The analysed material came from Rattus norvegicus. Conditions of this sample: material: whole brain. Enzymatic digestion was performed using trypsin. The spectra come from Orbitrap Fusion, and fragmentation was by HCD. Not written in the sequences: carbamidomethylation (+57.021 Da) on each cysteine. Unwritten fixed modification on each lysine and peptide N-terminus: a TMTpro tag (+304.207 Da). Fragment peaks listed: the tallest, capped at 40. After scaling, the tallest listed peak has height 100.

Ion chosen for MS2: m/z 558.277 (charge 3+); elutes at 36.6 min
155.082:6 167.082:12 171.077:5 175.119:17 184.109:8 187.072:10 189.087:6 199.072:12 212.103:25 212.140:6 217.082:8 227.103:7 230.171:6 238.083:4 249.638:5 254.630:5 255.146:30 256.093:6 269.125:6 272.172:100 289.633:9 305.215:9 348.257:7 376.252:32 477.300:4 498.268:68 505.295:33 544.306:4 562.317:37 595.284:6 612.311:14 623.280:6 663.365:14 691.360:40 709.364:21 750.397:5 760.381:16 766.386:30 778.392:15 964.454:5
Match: AEGESEGPNPEPR
Estimated confidence: confident, 99%
Mods: only the fixed ones; Formula: C63[13C]7H110N18[15N]2O27; Theoretical neutral mass: 1671.8025 Da; Intensity explained: 91%; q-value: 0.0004; Source protein: Serine and arginine rich splicing factor 4 (Srsf4, G3V798); Position in protein: 423-435; Organism: Rattus norvegicus; Order not shown by the fragments: P10-E11
Peaks accounted for: 155.082 = int(GP) | 175.119 = y1 | 184.109 = int(PN-CO) | 187.072 = int(EG) | 189.087 = int(ES-CO) | 199.072 = int(ES-H2O) | 212.103 = int(PN) | 217.082 = int(ES) | 227.103 = int(PE) | 249.638 = y4 2+ | 255.146 = y2-NH3 | 269.125 = int(GPN) | 272.172 = y2 | 305.215 = whole tag | 348.257 = a1 | 376.252 = b1 | 477.300 = a2 | 498.268 = y4 | 505.295 = b2 | 544.306 = b3-H2O | 562.317 = b3 | 595.284 = y5-NH3 | 612.311 = y5 | 663.365 = a4 | 691.360 = b4 | 709.364 = y6 | 750.397 = a5 | 760.381 = b5-H2O | 766.386 = y7 | 778.392 = b5 | 964.454 = b7